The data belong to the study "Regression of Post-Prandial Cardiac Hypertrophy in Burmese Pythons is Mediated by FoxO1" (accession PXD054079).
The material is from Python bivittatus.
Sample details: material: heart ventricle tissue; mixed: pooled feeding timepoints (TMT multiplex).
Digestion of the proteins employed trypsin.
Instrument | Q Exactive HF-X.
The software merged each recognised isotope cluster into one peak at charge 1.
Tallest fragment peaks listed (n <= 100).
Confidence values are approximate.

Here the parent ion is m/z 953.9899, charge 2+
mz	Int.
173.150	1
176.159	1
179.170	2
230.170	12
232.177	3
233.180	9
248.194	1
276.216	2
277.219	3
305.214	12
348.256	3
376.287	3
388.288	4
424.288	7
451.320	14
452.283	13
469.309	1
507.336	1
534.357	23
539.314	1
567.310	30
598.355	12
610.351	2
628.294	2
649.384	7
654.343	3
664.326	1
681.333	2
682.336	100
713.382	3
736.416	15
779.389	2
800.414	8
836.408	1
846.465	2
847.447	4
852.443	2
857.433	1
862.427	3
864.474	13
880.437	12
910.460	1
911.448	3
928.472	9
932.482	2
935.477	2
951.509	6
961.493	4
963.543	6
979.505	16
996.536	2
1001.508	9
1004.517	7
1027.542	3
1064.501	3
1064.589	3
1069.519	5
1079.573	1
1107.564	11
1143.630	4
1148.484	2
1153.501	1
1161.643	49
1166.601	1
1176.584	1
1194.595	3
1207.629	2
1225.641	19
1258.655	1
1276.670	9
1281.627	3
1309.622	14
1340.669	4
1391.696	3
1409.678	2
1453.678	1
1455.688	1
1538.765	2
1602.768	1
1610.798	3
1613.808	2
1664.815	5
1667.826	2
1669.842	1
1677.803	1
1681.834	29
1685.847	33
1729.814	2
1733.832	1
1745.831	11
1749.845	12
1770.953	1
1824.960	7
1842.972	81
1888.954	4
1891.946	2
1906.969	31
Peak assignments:
| m/z | ion |
|---|---|
| 305.214 | intact tag |
| 424.288 | a_1 |
| 451.320 | y_1 |
| 452.283 | b_1 |
| 534.357 | y_2-CH4SO |
| 539.314 | a_2 |
| 567.310 | b_2 |
| 598.355 | y_2 |
| 628.294 | internal PTVQSD |
| 649.384 | y_3-CH4SO |
| 654.343 | a_3 |
| 664.326 | b_3-H2O |
| 682.336 | b_3 |
| 713.382 | y_3 |
| 736.416 | y_4-CH4SO |
| 779.389 | b_4 |
| 800.414 | y_4 |
| 852.443 | a_5 |
| 862.427 | b_5-H2O |
| 864.474 | y_5-CH4SO |
| 880.437 | b_5 |
| 910.460 | y_5-H2O |
| 911.448 | y_5-NH3 |
| 928.472 | y_5 |
| 951.509 | a_6 |
| 961.493 | b_6-H2O |
| 963.543 | y_6-CH4SO |
| 979.505 | b_6 |
| 1027.542 | y_6 |
| 1064.589 | y_7-CH4SO |
| 1079.573 | a_7 |
| 1107.564 | b_7 |
| 1161.643 | y_8-CH4SO |
| 1166.601 | a_8 |
| 1176.584 | b_8-H2O |
| 1194.595 | b_8 |
| 1207.629 | y_8-H2O |
| 1225.641 | y_8 |
| 1276.670 | y_9-CH4SO |
| 1281.627 | a_9 |
| 1309.622 | b_9 |
| 1340.669 | y_9 |
| 1391.696 | y_10-CH4SO |
| 1455.688 | y_10 |
| 1906.969 | parent |
Top candidate: [TMTpro]-FDDPTVQSDM[Oxidation]K[TMTpro] [99%]
Molecular formula: C70[13C]14H133N15[15N]4O28S; Mass error: +0.7 ppm; Protein match: Heat shock-related 70 kDa protein 2 (HSPA2, A0A9F2WGJ4); Residues: 79-89; Protein's organism: Python bivittatus; Neutral mass: 1905.965 Da; Stretches of unproven order: none